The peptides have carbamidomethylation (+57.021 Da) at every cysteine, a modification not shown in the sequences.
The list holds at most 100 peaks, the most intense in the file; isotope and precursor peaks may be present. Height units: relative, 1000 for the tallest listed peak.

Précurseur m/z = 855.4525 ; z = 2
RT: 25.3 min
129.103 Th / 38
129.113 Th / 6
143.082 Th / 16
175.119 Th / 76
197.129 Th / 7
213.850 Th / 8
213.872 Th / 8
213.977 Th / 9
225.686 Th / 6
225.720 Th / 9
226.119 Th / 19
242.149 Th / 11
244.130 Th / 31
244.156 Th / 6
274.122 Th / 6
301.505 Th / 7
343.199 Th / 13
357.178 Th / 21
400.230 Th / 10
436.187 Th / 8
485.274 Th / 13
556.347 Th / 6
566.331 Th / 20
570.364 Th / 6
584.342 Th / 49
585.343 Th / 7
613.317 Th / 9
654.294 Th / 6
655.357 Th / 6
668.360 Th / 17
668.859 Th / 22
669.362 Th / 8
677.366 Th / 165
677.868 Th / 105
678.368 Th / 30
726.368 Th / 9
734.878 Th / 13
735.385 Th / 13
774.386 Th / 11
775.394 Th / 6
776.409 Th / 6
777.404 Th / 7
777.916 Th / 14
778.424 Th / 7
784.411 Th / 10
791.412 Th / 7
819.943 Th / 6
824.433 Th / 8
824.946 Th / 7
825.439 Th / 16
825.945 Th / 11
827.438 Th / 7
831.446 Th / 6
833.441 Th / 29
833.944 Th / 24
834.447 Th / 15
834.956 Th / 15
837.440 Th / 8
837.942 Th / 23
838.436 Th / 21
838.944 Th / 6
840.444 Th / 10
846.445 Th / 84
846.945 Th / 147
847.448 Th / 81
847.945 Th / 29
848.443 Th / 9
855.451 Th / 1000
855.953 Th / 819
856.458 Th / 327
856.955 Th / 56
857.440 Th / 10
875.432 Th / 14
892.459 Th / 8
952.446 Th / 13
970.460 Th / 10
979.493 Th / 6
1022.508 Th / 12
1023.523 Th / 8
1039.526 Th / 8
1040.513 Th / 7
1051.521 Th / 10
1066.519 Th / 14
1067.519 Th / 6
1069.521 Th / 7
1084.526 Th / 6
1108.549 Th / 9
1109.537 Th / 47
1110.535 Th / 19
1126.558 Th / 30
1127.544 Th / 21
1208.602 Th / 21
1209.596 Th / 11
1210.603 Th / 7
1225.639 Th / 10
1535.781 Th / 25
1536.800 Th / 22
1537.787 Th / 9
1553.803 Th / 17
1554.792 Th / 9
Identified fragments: y1 at 175.119, y8 at 791.412, y9 at 892.459, y10 at 1039.526, y11 at 1126.558, y12 at 1225.639, y12++ at 613.317, y13++ at 677.366, y14++ at 734.878, y15++ at 784.411, b2 at 143.082, b3 at 242.149, b4 at 357.178, b5 at 485.274, b6 at 584.342, b16 at 1535.781, y8-NH3 at 774.386, y9-NH3 at 875.432, y10-NH3 at 1022.508, y11-H2O at 1108.549, y11-NH3 at 1109.537, y12-NH3 at 1208.602, y13-H2O++ at 668.360, y13-NH3++ at 668.859, y14-NH3++ at 726.368, b6-H2O at 566.331, a6 at 556.347, parent-H2O++ at 846.445, parent-NH3++ at 846.945, parent++ at 855.451, int. DK at 244.130, int. VDK at 343.199, imm(R) at 129.113, b6 M+1 at 585.343, y13-NH3++ M+1 at 669.362, y13++ M+1 at 677.868, y13++ M+2 at 678.368, y14++ M+1 at 735.385, y8-NH3 M+1 at 775.394, parent-NH3++ M+1 at 847.448, parent-NH3++ M+2 at 847.945, parent-NH3++ M+3 at 848.443, parent++ M+1 at 855.953, parent++ M+2 at 856.458, parent++ M+3 at 856.955, y11-NH3 M+1 at 1110.535, y12-NH3 M+1 at 1209.596, y12-NH3 M+2 at 1210.603
Suggested sequence: AAVDKVSFTGSSATGRR
Match confidence: secure, 99%
Other contenders: none in contention
Mods: none; Molecular formula: C71H120N24O25; Theoretical neutral mass: 1708.8856 Da; Bonds covered: 9 of 16; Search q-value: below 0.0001; Precursor neutral mass: 1708.890 Da; Residues whose order the peaks leave open: G10-R16

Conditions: The sample under study is from Streptomyces peucetius subsp. caesius. Digest: trypsin. Peptides were fragmented with HCD and the spectra were recorded on Q Exactive HF.